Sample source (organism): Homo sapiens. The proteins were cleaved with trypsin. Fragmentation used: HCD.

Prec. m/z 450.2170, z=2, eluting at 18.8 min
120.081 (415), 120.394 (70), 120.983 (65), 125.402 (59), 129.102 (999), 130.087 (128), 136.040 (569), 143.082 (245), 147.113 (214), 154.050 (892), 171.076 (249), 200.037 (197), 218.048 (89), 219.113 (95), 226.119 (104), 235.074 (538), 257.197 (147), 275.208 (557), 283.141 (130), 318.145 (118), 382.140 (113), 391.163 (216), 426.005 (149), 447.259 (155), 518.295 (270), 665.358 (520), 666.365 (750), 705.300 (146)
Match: SM[Oxidation]FAGDKK (prob. 99%)
Formula: C38H62N10O13S; Theoretical neutral mass: 898.4219 Da; Mass error: -2.7 ppm; Matched intensity: 57%; Cleavages seen: 5 of 7; Protein match: ERO1-like protein beta (ERO1B, Q86YB8); Residues: 361-368; Taxon: Homo sapiens; Precursor neutral mass: 898.419 Da; Residues whose order the peaks leave open: S1-M2, G5-D6
Assigned peaks: y1-H2O at 129.102; y2 at 275.208; b2 at 235.074; y6 at 665.358; immonium F at 120.081; y5 at 518.295; b2-CH4SO at 171.076; internal-FAGD at 391.163; y1 at 147.113; y4 at 447.259; y2-H2O at 257.197; y1-NH3 at 130.087; b3-CH4SO at 318.145; b3 at 382.140